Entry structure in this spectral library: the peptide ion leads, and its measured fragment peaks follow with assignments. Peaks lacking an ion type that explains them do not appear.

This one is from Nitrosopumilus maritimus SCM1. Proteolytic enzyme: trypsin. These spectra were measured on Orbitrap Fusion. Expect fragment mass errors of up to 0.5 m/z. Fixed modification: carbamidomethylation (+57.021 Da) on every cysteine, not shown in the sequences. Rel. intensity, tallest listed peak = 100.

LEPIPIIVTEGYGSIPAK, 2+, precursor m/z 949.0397
215.11 12 a_2
243.13 37 b_2
315.20 43 y_3
340.19 39 b_3
425.25 11 a_4
453.29 13 b_4
572.27 8 y_6
635.37 5 a_6
722.94 32 y_14²⁺
792.47 13 y_8
921.58 8 y_9
1022.58 35 y_10
1121.65 32 y_11
1122.67 18 y_11 13C
1234.73 29 y_12
1235.73 26 y_12 13C
1347.79 7 y_13
1444.89 100 y_14
1654.98 5 y_16
Match confidence: 0.99

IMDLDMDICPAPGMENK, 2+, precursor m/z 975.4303
217.15 18 a_2
245.14 8 b_2
261.17 7 y_2
360.19 35 b_3
361.26 8 b_3 13C
445.27 6 a_4
473.28 9 b_4
588.33 16 b_5
658.33 15 y_6-NH3
675.38 100 y_6
676.36 33 y_6 13C
746.40 8 y_7
834.39 18 b_7
835.37 7 b_7 13C
843.48 66 y_8
844.47 30 y_8 13C
947.55 6 b_8
986.49 11 y_9-NH3
1003.47 43 y_9
1004.48 28 y_9 13C
1116.58 16 y_10
1117.50 12 y_10 13C
1231.63 15 y_11
1362.66 12 y_12
1477.70 15 y_13
Match confidence: 0.99

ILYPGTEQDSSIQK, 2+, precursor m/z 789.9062
129.15 5 y_1-H2O
136.05 25 immonium Y
147.16 9 y_1
199.16 27 a_2
227.19 54 b_2
257.17 4 y_2-H2O
258.14 6 y_2-NH3
275.12 6 y_2
390.26 6 b_3
475.27 3 y_4
562.35 13 y_5
586.36 12 y_11-H2O²⁺
595.30 100 y_11²⁺
628.37 5 b_6-NH3
629.24 3 b_6-NH3 13C
676.86 48 y_12²⁺
677.36 44 y_6
805.51 7 y_7
806.44 3 y_7 13C
934.49 7 y_8
1035.53 6 y_9
1036.59 3 y_9 13C
1092.57 17 y_10
1093.57 10 y_10 13C
1171.65 4 y_11-H2O
1172.61 6 y_11-NH3
1189.65 77 y_11
1190.65 65 y_11 13C
1352.72 13 y_12
1353.69 9 y_12 13C
Match confidence: 0.99

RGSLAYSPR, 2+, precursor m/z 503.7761
129.11 35 a_1
136.11 24 immonium Y
157.15 33 y_1-H2O
175.20 52 y_1
197.20 19 b_2-NH3
255.24 100 y_2-NH3
272.30 18 y_2
342.31 21 y_3-NH3
359.30 12 y_3
457.38 13 a_5
485.37 47 b_5
494.86 45 parent-H2O²⁺
522.28 16 y_4
593.34 16 y_5
620.38 20 a_6
648.39 54 b_6
649.42 16 b_6 13C
706.44 14 y_6
707.48 37 a_7
718.37 20 b_7-NH3
735.47 100 b_7
736.42 45 b_7 13C
793.49 22 y_7
833.42 14 y_8-NH3
850.53 72 y_8
851.50 43 y_8 13C
Match confidence: 0.99

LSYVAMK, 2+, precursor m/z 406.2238
104.10 10 immonium M
129.17 67 y_1-H2O
136.13 43 immonium Y
147.16 86 y_1
173.15 53 a_2
201.16 36 b_2
260.21 24 y_2-H2O
278.23 47 y_2
349.28 74 y_3
364.23 11 b_3
397.23 18 parent-H2O²⁺
448.29 34 y_4
611.41 57 y_5
612.32 21 y_5 13C
698.37 100 y_6
699.37 37 y_6 13C
Match confidence: 0.99